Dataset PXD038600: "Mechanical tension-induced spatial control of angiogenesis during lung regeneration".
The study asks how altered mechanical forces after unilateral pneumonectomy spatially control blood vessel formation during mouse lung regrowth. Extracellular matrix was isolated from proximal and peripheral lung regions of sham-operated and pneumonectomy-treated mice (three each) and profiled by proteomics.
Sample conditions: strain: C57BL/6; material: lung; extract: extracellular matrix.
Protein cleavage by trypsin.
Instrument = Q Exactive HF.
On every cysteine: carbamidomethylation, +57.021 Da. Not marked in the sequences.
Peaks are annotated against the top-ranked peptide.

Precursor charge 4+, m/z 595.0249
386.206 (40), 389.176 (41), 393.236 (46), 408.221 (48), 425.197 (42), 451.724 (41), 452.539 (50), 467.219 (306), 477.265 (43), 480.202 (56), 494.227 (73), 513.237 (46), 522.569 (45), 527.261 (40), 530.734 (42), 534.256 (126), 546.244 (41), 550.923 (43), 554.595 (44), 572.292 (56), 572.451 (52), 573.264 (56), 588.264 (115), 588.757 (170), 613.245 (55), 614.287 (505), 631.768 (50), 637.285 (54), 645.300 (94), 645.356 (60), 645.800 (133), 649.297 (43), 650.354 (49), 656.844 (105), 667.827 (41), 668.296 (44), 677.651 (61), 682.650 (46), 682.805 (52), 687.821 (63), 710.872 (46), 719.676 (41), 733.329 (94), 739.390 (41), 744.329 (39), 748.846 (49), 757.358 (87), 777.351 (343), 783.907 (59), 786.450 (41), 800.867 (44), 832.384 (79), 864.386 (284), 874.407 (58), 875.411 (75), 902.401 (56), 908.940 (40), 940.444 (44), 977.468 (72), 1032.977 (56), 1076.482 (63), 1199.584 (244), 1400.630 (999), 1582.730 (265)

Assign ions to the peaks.
467.219 y3 +EYR, 614.287 y4 +F, 777.351 y5 +Y, 389.176 y5++, 864.386 y6 +S, 977.468 y7 +L, 645.300 y10++ +SPQ, 494.227 b4, 902.401 b8, 588.264 b10++ +WS, 1400.630 b12 +PQ, 757.358 b13++ +L, 800.867 b14++ +S, 534.256 b14+++, 573.264 b5-H2O, 748.846 b13-NH3++, 1582.730 b14-H2O, 874.407 a8, 645.800 y10++ M+1

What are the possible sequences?
LNEHPSSHWSPQLSYFEYR (99%)